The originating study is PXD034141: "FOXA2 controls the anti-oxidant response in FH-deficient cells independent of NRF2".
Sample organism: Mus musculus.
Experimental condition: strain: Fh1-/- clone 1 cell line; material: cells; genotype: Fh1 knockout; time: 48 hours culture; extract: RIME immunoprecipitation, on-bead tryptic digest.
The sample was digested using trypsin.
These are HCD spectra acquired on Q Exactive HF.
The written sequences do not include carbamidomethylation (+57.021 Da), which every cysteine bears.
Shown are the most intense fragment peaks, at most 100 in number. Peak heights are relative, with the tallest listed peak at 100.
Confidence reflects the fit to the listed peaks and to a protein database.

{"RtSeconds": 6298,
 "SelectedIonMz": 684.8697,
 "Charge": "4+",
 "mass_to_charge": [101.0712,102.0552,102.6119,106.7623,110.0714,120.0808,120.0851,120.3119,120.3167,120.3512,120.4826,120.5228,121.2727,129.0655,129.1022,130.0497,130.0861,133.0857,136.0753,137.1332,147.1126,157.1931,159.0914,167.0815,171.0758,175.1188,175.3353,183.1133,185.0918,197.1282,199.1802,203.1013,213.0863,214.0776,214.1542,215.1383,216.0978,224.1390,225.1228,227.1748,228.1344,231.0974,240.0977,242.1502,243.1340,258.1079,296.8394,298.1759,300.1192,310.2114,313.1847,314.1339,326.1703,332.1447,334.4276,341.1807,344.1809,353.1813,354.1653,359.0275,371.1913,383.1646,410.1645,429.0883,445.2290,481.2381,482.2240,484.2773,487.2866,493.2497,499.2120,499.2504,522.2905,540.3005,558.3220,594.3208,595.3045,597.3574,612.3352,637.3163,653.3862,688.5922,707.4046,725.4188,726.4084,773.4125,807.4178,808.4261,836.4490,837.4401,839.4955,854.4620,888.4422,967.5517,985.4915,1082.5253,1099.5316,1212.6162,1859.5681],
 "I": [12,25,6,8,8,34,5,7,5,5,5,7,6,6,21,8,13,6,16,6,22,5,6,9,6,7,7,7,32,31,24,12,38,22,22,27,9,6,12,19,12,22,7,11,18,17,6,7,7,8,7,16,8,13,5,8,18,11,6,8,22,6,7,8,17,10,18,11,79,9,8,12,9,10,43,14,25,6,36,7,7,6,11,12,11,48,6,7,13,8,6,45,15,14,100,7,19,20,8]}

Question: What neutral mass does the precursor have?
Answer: Subtract 1.00728 from the m/z and multiply the result by 4: 2735.450 Da.

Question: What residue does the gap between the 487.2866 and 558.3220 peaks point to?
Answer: Subtraction gives 71.0354, which matches the residue mass of alanine (A) (71.0371).

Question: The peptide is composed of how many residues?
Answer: 25 residues.

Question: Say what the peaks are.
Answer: [(147.1126, "y(1)"), (487.2866, "y(5)"), (558.3220, "y(6)"), (773.4125, "y(8)"), (888.4422, "y(9)"), (985.4915, "y(10)"), (493.2497, "y(10)²⁺"), (1099.5316, "y(11)"), (1212.6162, "y(12)"), (242.1502, "b(2)"), (371.1913, "b(3)"), (499.2504, "b(4)"), (612.3352, "b(5)"), (725.4188, "b(6)"), (854.4620, "b(7)"), (967.5517, "b(8)"), (129.1022, "y(1)-H2O"), (130.0861, "y(1)-NH3"), (224.1390, "b(2)-H2O"), (225.1228, "b(2)-NH3"), (353.1813, "b(3)-H2O"), (354.1653, "b(3)-NH3"), (481.2381, "b(4)-H2O"), (482.2240, "b(4)-NH3"), (594.3208, "b(5)-H2O"), (595.3045, "b(5)-NH3"), (707.4046, "b(6)-H2O"), (836.4490, "b(7)-H2O"), (837.4401, "b(7)-NH3"), (101.0712, "a(1)"), (214.1542, "a(2)"), (167.0815, "internal PS-H2O"), (185.0918, "internal PS"), (197.1282, "internal LT-H2O"), (199.1802, "internal LL-CO"), (203.1013, "internal TT"), (213.0863, "internal PD"), (215.1383, "internal LT"), (216.0978, "internal SQ"), (227.1748, "internal LL"), (228.1344, "internal LN"), (231.0974, "internal TE"), (240.0977, "internal EQ-H2O"), (243.1340, "internal IE"), (258.1079, "internal EQ"), (300.1192, "internal PDS"), (314.1339, "internal TTE-H2O"), (326.1703, "internal TEI-H2O"), (332.1447, "internal TTE"), (341.1807, "internal PSGV"), (344.1809, "internal TEI"), (445.2290, "internal LTTE"), (484.2773, "internal IEQL"), (499.2120, "internal PDSQA"), (102.0552, "imm. E")]

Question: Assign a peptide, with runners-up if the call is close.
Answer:
* QIEQLLELLTTEILNPDSQAPSGVK (prob. 0.99)

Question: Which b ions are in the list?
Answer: b2, b3, b4, b5, b6, b7 and b8.

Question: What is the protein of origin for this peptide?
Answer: Ribosomal RNA processing protein 1 homolog A (Rrp1, P56183), residues 142 to 166.